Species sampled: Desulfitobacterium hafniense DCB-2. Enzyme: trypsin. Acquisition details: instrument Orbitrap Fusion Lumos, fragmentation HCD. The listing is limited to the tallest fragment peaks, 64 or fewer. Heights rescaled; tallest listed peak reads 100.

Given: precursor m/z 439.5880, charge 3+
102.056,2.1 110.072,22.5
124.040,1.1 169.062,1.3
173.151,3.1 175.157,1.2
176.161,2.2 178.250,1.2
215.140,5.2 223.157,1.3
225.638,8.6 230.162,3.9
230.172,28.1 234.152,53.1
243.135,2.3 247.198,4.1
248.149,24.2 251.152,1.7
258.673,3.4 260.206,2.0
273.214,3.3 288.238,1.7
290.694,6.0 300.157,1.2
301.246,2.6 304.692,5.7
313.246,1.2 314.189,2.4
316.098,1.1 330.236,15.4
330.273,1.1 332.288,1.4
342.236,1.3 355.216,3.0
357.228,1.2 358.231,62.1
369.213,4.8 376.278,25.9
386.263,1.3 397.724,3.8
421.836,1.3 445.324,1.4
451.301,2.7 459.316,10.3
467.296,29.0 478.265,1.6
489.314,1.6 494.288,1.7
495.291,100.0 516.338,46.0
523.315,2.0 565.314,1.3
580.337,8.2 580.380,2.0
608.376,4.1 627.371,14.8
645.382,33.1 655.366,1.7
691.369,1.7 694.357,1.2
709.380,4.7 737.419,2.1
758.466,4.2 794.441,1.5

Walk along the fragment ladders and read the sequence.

Precursor neutral mass is 1315.742 Da (m/z 439.5880, charge state 3+).

y fragments, read from the C-terminus, starting with one water and one proton (19.018):
y1 376.278: +357.260 = K(+229.16)
y2 523.315: +147.037 = M(+15.99)
y3 580.337: +57.022 = G
y4 709.380: +129.043 = E
MH+ - last y ion: 607.37 = an unread stretch

b series | from N-terminus | start H+ (1.007):
b1 358.231: +357.224 = Q with the terminal +229.16
b2 495.291: +137.060 = H
b3 608.376: +113.085 = L/I
b4 737.419: +129.043 = E
b5 794.441: +57.022 = G
From the last b ion up to MH+ less water: 504.30 = a gap that may be K(+229.16) + M(+15.99) (this step gives no order)

[+229.1629]-QHLEGM[+15.9949]K[+229.1629] is the matched peptide, and its calculated mass is 1315.732 Da. The masses do not tell L from I, so that choice is not read from the ladders.

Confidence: 0.99
Peak identities: 102.056 (imm. E), 110.072 (imm. H), 215.140 (int(LE-CO)), 223.157 (int(HL-CO)), 230.172 (whole tag), 243.135 (int(LE)), 248.149 (b(2)²⁺), 251.152 (int(HL)), 300.157 (int(LEG)), 304.692 (b(3)²⁺), 330.236 (a(1)), 358.231 (b(1)), 369.213 (b(4)²⁺), 376.278 (y(1)), 397.724 (b(5)²⁺), 459.316 (y(2)-CH4SO), 467.296 (a(2)), 478.265 (b(2)-NH3), 495.291 (b(2)), 516.338 (y(3)-CH4SO), 523.315 (y(2)), 580.337 (y(3)), 580.380 (a(3)), 608.376 (b(3)), 645.382 (y(4)-CH4SO), 691.369 (y(4)-H2O), 709.380 (y(4)), 737.419 (b(4)), 758.466 (y(5)-CH4SO), 794.441 (b(5))